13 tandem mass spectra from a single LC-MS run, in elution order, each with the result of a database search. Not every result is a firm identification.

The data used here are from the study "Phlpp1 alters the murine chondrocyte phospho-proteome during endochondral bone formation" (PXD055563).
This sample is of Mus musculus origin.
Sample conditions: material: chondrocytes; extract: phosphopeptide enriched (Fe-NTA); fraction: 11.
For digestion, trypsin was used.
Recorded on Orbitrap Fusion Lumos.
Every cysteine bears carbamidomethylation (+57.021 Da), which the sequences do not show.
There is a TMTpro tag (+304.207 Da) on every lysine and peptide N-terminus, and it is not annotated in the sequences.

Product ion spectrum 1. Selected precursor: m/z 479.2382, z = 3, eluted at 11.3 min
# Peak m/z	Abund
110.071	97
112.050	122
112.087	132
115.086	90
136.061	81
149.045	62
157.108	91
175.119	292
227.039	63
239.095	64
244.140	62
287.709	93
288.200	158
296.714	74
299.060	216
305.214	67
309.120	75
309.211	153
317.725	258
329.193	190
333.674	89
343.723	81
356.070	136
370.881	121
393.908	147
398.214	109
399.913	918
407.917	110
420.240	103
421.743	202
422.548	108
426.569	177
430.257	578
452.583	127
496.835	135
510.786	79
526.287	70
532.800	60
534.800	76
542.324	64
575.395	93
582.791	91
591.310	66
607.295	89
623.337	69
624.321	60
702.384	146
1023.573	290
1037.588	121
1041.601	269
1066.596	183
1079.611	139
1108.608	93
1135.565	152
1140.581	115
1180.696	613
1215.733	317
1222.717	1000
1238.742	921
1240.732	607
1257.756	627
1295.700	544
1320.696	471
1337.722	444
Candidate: RRPS[Phospho]RGS[Phospho]R
Probability: 50%
Fragment matches: [(175.119, "y1"), (309.211, "b2(2+)"), (112.087, "imm. R-NH3"), (1037.588, "b5"), (157.108, "y1-H2O"), (305.214, "cleaved tag"), (244.140, "y2-H3PO4")]

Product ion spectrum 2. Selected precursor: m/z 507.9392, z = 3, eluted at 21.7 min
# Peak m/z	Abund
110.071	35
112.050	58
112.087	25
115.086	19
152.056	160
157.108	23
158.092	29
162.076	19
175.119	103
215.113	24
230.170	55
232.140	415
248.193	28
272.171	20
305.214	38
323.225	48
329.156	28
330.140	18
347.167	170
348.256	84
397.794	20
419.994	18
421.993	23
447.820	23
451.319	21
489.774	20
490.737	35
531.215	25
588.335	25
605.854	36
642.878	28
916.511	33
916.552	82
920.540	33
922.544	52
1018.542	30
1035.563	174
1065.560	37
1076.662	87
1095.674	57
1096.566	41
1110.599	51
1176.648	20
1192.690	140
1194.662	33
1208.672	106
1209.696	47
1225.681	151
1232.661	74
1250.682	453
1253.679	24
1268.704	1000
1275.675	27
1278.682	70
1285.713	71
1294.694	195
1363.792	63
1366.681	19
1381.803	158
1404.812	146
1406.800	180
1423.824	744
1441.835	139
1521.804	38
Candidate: RKS[Phospho]DDGR
Probability: 85%
Molecular formula: C47[13C]14H107N16[15N]4O22P
Calculated mass: 1520.7958 Da
Intensity explained: 18%
Bonds covered: 3 of 6
Protein: Arginine/serine-rich coiled-coil protein 2 (Rsrc2, S4R2L4)
Residues whose order the peaks leave open: R1-D4
Fragment matches: [(232.140, "y2"), (347.167, "y3"), (1192.690, "b5-H3PO4"), (175.119, "y1"), (1521.804, "parent"), (305.214, "cleaved tag"), (158.092, "y1-NH3"), (329.156, "y3-H2O"), (112.087, "imm. R-NH3"), (588.335, "b4(2+)"), (531.215, "y5-H3PO4"), (215.113, "y2-NH3"), (157.108, "y1-H2O"), (330.140, "y3-NH3")]

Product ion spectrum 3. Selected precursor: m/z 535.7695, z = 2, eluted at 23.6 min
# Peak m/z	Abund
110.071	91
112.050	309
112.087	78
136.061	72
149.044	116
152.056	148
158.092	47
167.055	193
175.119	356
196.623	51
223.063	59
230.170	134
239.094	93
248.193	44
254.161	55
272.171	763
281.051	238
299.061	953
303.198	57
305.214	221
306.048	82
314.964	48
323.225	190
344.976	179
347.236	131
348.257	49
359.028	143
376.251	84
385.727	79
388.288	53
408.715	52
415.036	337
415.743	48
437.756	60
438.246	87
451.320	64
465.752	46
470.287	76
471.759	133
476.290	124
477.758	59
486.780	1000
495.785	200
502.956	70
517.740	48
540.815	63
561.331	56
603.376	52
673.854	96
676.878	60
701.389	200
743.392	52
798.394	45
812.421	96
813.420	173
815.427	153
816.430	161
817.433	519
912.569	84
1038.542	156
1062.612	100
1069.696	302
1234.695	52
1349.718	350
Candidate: AQGS[Phospho]APR
Probability: 40%
Fragment matches: [(486.780, "parent-H3PO4(2+)"), (272.171, "y2"), (175.119, "y1"), (305.214, "cleaved tag"), (701.389, "b5-H3PO4"), (376.251, "b1"), (112.087, "imm. R-NH3"), (561.331, "b3"), (254.161, "y2-H2O"), (348.257, "a1"), (158.092, "y1-NH3")]

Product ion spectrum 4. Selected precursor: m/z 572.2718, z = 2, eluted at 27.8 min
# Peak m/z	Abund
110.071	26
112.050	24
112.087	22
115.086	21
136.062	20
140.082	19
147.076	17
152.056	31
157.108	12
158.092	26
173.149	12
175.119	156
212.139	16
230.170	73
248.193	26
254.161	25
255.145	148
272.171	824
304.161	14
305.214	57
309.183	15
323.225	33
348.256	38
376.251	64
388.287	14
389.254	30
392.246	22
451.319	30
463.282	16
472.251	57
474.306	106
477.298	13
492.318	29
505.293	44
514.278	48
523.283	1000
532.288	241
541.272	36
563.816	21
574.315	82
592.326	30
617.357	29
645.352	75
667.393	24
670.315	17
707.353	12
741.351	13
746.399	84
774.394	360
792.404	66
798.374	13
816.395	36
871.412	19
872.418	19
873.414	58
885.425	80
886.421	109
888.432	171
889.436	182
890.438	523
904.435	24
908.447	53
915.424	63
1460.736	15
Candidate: AES[Phospho]AEPR
Probability: 95%
Molecular formula: C38[13C]7H76N11[15N]2O19P
Calculated mass: 1142.5294 Da
Intensity explained: 55%
Bonds covered: 5 of 6
Residues whose order the peaks leave open: A4-E5
Fragment matches: [(523.283, "parent-H3PO4(2+)"), (272.171, "y2"), (774.394, "b5-H3PO4"), (175.119, "y1"), (255.145, "y2-NH3"), (574.315, "b3-H3PO4"), (645.352, "b4-H3PO4"), (376.251, "b1"), (472.251, "y4"), (305.214, "cleaved tag"), (505.293, "b2"), (348.256, "a1"), (541.272, "y5-H3PO4"), (158.092, "y1-NH3"), (254.161, "y2-H2O"), (112.087, "imm. R-NH3"), (670.315, "y6-H3PO4"), (477.298, "a2"), (157.108, "y1-H2O")]

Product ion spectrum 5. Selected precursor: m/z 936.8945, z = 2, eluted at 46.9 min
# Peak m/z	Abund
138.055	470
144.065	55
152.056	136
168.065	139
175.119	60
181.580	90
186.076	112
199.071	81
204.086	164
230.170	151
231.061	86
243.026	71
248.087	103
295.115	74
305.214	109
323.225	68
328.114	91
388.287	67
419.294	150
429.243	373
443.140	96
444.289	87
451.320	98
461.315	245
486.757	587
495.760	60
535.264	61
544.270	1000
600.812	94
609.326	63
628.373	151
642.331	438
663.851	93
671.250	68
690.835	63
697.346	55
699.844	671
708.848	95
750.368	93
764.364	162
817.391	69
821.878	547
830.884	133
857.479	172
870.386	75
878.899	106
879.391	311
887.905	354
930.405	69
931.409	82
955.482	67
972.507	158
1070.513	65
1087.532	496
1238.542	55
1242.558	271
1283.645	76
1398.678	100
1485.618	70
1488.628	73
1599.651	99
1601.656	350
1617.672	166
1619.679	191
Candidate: no peptide assigned

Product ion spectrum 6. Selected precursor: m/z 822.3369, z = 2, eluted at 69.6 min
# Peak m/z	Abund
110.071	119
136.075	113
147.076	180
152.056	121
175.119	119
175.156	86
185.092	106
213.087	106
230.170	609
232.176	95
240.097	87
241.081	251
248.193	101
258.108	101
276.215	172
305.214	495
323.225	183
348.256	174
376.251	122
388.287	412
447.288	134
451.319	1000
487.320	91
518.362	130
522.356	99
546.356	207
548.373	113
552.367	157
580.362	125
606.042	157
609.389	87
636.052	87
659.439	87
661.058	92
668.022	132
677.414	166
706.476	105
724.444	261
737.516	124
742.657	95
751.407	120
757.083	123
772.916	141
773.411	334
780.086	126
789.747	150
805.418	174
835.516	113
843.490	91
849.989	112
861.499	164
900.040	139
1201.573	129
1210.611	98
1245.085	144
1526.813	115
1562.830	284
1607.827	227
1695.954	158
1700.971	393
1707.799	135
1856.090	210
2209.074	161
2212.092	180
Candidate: not identified

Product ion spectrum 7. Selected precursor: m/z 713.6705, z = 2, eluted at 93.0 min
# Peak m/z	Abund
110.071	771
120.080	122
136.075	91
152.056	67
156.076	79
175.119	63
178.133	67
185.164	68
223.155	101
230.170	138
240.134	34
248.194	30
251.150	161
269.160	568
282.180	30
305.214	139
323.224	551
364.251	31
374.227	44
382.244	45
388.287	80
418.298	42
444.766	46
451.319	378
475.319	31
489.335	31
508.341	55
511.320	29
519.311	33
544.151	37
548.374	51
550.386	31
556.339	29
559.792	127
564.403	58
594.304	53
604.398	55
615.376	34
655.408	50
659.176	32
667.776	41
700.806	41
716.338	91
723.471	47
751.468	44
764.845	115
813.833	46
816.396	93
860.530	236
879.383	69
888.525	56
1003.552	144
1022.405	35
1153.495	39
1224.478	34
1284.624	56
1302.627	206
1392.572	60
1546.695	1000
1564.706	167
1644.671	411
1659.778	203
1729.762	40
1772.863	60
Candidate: no peptide assigned

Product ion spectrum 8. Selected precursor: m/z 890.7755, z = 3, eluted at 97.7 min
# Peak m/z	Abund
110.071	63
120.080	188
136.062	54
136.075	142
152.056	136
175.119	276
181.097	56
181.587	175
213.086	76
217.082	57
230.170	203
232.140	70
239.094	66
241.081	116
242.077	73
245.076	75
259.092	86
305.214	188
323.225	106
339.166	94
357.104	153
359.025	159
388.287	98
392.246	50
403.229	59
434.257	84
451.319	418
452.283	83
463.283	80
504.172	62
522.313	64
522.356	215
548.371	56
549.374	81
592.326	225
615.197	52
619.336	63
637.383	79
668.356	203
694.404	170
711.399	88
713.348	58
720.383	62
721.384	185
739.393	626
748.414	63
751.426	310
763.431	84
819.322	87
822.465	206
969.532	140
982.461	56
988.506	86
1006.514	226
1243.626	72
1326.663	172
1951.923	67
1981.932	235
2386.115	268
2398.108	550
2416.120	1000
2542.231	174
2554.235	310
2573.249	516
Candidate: no reliable match

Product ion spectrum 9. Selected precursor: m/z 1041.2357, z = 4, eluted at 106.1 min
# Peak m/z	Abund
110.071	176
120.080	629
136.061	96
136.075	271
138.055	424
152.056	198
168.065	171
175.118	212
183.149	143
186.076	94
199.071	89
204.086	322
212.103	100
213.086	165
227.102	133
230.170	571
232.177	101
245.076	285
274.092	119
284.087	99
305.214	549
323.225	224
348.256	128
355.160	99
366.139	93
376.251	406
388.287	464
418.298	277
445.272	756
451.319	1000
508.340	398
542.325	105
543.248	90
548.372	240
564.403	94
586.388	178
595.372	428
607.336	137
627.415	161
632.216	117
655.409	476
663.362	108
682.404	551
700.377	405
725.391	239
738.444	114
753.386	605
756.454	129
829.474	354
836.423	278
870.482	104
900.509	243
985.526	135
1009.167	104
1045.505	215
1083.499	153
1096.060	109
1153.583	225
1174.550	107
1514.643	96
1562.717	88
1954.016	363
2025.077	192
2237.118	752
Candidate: unknown

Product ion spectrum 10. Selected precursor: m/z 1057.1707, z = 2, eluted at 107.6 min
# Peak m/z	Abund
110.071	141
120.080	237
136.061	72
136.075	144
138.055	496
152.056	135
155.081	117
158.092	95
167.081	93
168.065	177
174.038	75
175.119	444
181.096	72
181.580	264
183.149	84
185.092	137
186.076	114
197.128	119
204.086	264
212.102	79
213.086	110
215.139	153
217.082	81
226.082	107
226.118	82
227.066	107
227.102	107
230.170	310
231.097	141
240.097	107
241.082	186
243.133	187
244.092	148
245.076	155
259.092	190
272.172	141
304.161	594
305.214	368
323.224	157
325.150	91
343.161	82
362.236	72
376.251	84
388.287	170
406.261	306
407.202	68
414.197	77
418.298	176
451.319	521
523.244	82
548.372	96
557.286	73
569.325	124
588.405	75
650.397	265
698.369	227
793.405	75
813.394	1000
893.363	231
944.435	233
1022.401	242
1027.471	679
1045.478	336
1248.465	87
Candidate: no peptide assigned

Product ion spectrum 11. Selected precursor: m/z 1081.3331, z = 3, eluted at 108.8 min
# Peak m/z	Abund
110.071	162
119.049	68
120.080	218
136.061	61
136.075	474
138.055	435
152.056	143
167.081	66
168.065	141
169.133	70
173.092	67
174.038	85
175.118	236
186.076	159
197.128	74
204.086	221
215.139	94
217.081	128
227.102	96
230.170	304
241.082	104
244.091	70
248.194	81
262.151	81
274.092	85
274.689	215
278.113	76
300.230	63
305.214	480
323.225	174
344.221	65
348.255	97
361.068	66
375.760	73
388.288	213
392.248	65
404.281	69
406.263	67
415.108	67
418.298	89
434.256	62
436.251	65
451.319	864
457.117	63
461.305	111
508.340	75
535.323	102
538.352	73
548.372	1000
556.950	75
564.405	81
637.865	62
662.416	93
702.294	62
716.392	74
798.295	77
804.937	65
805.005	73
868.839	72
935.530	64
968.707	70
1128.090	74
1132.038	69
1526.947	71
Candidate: no confident match

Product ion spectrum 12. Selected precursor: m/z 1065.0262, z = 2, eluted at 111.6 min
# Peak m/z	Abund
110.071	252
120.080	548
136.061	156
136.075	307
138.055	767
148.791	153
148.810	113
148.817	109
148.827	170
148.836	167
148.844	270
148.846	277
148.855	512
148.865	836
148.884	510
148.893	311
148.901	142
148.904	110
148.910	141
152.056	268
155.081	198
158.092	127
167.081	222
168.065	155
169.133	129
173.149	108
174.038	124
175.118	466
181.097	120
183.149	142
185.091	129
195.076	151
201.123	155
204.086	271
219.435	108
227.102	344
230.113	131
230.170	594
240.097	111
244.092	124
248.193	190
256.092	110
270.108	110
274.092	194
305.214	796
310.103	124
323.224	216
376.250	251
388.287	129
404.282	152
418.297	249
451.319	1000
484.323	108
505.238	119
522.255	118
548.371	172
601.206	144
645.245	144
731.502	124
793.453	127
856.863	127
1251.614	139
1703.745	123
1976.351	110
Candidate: unknown

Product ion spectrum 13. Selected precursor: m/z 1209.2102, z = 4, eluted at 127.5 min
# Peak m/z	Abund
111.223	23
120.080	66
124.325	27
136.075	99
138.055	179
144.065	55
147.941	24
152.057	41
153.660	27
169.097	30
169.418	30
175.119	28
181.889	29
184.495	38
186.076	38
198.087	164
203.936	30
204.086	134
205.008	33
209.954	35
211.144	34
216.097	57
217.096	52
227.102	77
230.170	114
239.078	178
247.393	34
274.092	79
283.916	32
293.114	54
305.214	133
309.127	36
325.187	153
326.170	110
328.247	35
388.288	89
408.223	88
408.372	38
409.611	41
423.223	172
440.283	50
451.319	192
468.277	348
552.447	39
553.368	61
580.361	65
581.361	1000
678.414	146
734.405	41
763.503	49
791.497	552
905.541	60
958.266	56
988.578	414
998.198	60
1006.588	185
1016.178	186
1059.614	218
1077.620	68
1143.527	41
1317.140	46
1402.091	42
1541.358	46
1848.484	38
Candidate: no confident match